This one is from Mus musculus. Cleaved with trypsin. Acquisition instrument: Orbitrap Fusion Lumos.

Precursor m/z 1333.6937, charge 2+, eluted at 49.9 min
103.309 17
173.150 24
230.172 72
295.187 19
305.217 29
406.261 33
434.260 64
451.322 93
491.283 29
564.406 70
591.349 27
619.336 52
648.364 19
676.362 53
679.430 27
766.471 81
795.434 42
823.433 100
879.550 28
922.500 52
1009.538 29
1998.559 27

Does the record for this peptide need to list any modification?
Yes, it bears a TMTpro tag on the N-terminus and a TMTpro tag on K18.

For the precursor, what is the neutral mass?
2665.373 Da = 2 × (m/z − 1.00728).

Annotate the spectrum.
y(1) +K(+304.21) at 451.32, y(2) +I at 564.41, y(3) +D at 679.43, y(4) +S at 766.47, y(5) +I at 879.55, b(1) +(+304.21)-E at 434.26, b(2) +G at 491.28, b(3) +Q at 619.34, b(4) +G at 676.36, b(5) +F at 823.43, b(6) +V at 922.50, b(7) +S at 1009.54, a(1) at 406.26, a(3) at 591.35, a(4) at 648.36, a(5) at 795.43, tag ion at 305.22

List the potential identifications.
(+304.21)-EGQGFVSEDEYLEISDIK(+304.21), 0.99

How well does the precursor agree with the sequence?
The m/z calculates to 1333.6883, so the error is +4.1 ppm.

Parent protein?
Opioid binding protein/cell adhesion molecule-like (Opcml, G5E8G3), residues 176 to 193.

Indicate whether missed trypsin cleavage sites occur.
No site was missed.

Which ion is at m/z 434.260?
m/z 434.260 is b(1): the first residue (E), charge 1+.